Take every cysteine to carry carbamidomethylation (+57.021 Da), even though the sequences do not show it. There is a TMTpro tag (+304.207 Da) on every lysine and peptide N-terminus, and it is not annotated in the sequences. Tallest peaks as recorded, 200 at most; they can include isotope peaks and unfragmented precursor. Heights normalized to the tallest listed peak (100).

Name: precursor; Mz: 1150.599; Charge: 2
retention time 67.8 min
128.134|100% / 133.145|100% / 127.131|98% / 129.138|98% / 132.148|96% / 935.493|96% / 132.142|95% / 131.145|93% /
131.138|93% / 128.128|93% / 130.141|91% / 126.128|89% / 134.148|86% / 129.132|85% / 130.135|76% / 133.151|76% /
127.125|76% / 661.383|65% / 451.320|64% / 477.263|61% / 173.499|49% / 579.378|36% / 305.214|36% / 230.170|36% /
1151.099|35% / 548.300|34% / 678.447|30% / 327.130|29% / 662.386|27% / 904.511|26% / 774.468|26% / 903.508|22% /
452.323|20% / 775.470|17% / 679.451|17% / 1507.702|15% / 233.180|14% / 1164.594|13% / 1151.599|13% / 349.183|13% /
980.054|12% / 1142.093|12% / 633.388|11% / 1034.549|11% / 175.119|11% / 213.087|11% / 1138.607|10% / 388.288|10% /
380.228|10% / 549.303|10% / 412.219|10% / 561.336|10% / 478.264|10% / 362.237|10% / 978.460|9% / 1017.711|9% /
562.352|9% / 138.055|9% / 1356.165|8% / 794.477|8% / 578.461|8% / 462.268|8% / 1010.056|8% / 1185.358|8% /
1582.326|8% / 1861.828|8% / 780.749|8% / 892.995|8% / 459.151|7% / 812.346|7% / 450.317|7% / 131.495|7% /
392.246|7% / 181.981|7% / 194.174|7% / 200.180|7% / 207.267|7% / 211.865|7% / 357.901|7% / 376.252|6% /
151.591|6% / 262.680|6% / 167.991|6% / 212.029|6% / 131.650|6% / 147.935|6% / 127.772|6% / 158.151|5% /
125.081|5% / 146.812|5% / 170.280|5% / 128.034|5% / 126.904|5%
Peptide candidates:
1. GDALIEMESEQDVQK (confidence 0.99)
PTMs: only the fixed ones
Formula: C85[13C]14H164N20[15N]4O35S
Matched intensity: 75%
From protein: G-rich sequence factor 1 (Grsf1, A0A8I6G4I5)
Protein positions: 339-353
Organism: Rattus norvegicus
Fragment annotation:
- 128.134: reporter ion
- 133.145: reporter ion
- 127.131: reporter ion
- 129.138: reporter ion
- 132.148: reporter ion
- 132.142: reporter ion
- 131.145: reporter ion
- 131.138: reporter ion
- 128.128: reporter ion
- 130.141: reporter ion
- 126.128: reporter ion
- 134.148: reporter ion
- 129.132: reporter ion
- 130.135: reporter ion
- 133.151: reporter ion
- 127.125: reporter ion
- 661.383: b4
- 451.320: y1
- 477.263: b2
- 579.378: y2
- 305.214: tag ion
- 548.300: b3
- 678.447: y3
- 662.386: b4 13C
- 904.511: y5-NH3
- 774.468: b5
- 903.508: b6
- 452.323: y1 13C
- 775.470: b5 13C
- 679.451: y3 13C
- 1142.093: precursor-NH3++
- 633.388: a4
- 1034.549: b7
- 549.303: b3 13C
- 478.264: b2 13C
- 362.237: b1
- 562.352: y2-NH3

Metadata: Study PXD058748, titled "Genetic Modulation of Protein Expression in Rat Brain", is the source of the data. Organism: Rattus norvegicus. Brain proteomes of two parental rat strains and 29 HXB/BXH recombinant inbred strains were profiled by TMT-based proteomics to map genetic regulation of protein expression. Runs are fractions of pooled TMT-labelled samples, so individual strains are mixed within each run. The sample: material: whole brain. Proteins were subjected to digestion with trypsin. These are HCD spectra acquired on Orbitrap Fusion.